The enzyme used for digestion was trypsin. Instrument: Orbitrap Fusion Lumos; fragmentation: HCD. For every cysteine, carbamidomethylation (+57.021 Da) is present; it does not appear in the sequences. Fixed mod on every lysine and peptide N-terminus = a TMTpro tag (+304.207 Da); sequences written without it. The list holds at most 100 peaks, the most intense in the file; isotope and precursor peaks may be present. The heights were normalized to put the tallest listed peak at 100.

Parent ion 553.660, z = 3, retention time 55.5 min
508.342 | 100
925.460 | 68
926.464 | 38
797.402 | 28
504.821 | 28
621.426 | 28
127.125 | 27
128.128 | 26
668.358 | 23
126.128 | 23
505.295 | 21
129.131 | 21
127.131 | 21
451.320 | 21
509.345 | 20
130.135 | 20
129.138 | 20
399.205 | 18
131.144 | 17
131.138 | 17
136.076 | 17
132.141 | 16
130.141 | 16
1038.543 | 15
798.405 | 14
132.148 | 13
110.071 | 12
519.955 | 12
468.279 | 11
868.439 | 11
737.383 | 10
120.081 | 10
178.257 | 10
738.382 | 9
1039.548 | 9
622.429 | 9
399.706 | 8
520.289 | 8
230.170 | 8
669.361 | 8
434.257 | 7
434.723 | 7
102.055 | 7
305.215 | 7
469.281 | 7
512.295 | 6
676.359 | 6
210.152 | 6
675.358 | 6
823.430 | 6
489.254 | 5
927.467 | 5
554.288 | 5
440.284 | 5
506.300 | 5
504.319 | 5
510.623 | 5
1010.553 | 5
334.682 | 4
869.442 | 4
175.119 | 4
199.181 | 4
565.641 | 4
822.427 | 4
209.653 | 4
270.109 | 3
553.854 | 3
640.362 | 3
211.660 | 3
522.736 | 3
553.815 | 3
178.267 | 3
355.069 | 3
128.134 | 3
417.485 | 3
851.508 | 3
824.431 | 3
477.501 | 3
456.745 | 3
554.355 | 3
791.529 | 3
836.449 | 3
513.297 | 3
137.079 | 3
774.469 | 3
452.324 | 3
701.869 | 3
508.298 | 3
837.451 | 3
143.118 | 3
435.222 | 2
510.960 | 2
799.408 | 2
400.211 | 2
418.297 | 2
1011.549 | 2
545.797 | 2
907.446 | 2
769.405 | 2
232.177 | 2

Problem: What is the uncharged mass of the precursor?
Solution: 1657.958 Da, the result of (m/z minus 1.00728) times 3.

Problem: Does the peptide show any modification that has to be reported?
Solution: No, none.

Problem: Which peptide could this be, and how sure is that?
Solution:
1) EAYEAGLIGK (0.99)

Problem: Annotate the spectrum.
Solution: 102.055 -> E immonium, 126.128 -> tag reporter, 127.125 -> tag reporter, 127.131 -> tag reporter, 128.128 -> tag reporter, 128.134 -> tag reporter, 129.131 -> tag reporter, 129.138 -> tag reporter, 130.135 -> tag reporter, 130.141 -> tag reporter, 131.138 -> tag reporter, 131.144 -> tag reporter, 132.141 -> tag reporter, 132.148 -> tag reporter, 136.076 -> Y immonium, 137.079 -> Y immonium iso1, 305.215 -> intact tag, 434.257 -> b1, 451.320 -> y1, 452.324 -> y1 iso1, 505.295 -> b2, 506.300 -> b2 iso1, 508.342 -> y2, 509.345 -> y2 iso1, 621.426 -> y3, 622.429 -> y3 iso1, 640.362 -> a3, 668.358 -> b3, 669.361 -> b3 iso1, 769.405 -> a4, 791.529 -> y5, 797.402 -> b4, 798.405 -> b4 iso1, 799.408 -> b4 iso2, 868.439 -> b5, 869.442 -> b5 iso1, 907.446 -> b6-H2O, 925.460 -> b6, 926.464 -> b6 iso1, 927.467 -> b6 iso2, 1010.553 -> a7, 1011.549 -> a7 iso1, 1038.543 -> b7, 1039.548 -> b7 iso1

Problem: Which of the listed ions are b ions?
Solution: b1, b2, b3, b4, b5, b6 and b7.

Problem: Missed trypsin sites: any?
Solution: There are none.

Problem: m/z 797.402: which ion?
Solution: Assignment for m/z 797.402: b4, i.e. the first 4 residues (EAYE), charge 1+.

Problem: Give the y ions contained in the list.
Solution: y1, y2, y3 and y5.